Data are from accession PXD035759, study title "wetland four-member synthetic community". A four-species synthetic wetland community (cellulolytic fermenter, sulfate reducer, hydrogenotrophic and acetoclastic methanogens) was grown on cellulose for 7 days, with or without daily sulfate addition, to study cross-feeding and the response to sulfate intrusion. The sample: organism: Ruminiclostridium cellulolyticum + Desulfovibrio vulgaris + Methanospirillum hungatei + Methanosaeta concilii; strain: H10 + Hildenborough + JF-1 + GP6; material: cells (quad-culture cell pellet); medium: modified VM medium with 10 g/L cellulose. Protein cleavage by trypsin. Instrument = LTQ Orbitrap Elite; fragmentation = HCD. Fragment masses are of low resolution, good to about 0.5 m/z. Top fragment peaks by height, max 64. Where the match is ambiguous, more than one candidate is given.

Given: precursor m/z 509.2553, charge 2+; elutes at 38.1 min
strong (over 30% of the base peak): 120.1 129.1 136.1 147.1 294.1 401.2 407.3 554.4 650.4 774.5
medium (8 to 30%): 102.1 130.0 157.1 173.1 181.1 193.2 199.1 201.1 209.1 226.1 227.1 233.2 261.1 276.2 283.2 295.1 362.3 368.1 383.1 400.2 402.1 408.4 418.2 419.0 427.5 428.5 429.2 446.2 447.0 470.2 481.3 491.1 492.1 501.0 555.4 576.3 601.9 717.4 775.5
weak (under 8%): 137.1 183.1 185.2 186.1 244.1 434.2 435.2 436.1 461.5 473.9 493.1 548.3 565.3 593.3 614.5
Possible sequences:
1. ENGYFIFK, 0.99
Modified residues: none
Molecular formula: C50H68N10O13
Monoisotopic mass: 1016.4967 Da
Error: -0.7 ppm
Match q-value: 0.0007
Protein: Radical SAM domain protein (Ccel_1045, B8I9E7)
Protein's organism: Ruminiclostridium cellulolyticum
Measured neutral mass: 1016.496 Da
Peak identities:
ion	m/z
y1	147.1
y2	294.1
y3	407.3
y4	554.4
y5	717.4
y6	774.5
b2	244.1
y1-H2O	129.1
y2-H2O	276.2
b2-H2O	226.1
b3-H2O	283.2
b4-H2O	446.2
b5-H2O	593.3
a1	102.1
imm(F)	120.1
imm(Y)	136.1
y4 M+1	555.4
y6 M+1	775.5